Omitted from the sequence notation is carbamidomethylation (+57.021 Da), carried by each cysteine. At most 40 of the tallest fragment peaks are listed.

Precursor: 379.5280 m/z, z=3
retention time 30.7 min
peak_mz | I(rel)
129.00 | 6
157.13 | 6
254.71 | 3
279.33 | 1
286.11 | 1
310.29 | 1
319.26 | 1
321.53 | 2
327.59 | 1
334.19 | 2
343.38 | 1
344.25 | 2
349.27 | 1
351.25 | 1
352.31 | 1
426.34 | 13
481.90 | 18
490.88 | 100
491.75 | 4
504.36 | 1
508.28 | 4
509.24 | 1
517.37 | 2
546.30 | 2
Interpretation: GVEDVEPVHR - very high, 99%
Modified residues: none
Source protein: Flagellum targeting protein kharon1 (TCDM_03483, V5B3K7)
Position in protein: 290-299
Protein's organism: Trypanosoma cruzi
Stretches of unproven order: G1-V2, D4-E6, P7-R10
Assignments:
mz,ion
129.00,a2
254.71,y4(2+)
426.34,y7(2+)
481.90,b9(2+) or y8-18(2+)
490.88,y8(2+)
508.28,y4
509.24,y4 M+1

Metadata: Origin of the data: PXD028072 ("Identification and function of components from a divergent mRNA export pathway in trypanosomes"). Taxon: Trypanosoma cruzi Dm28c. The sample: strain: Dm28c; genotype: wild type. Enzymatic digestion was performed using trypsin. Recorded on LTQ Orbitrap XL ETD. Expect fragment mass errors of up to 0.5 m/z.